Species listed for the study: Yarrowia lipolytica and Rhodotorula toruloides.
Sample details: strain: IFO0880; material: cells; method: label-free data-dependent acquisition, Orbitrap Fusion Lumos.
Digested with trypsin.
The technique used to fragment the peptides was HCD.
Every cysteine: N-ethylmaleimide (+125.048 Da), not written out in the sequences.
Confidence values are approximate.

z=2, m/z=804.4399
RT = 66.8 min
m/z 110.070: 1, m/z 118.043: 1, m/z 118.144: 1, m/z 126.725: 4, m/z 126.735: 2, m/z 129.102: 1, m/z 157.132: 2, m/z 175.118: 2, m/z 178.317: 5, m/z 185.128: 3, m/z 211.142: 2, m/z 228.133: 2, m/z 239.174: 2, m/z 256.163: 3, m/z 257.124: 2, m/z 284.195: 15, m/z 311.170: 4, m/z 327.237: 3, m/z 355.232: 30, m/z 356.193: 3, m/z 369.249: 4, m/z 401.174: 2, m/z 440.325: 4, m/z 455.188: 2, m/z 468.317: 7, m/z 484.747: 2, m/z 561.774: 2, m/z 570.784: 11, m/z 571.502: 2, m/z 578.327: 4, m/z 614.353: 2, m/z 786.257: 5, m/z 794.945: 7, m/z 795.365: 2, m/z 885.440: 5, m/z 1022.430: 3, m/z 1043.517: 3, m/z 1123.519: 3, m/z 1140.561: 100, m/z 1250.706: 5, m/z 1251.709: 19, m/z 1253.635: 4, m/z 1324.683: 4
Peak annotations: 157.132 is a2; 175.118 is y1; 185.128 is b2; 211.142 is IP internal; 284.195 is b3; 327.237 is a4; 355.232 is b4; 401.174 is y3-NH3; 440.325 is a5; 468.317 is b5; 484.747 is y8-H2O^2; 561.774 is y10-H2O^2; 570.784 is y10^2; 885.440 is y7; 1140.561 is y10; 1253.635 is y11; 1324.683 is y12
Best match: ALVAIPGTPLEQNER
Estimated probability: 99%
Mods: none
Precursor mass error: -1.6 ppm
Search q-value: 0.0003
Neutral mass: 1606.865 Da
Termini: one end was not made by the enzyme
Residues the ladder does not order: A1-L2, P6-T8, P9-E14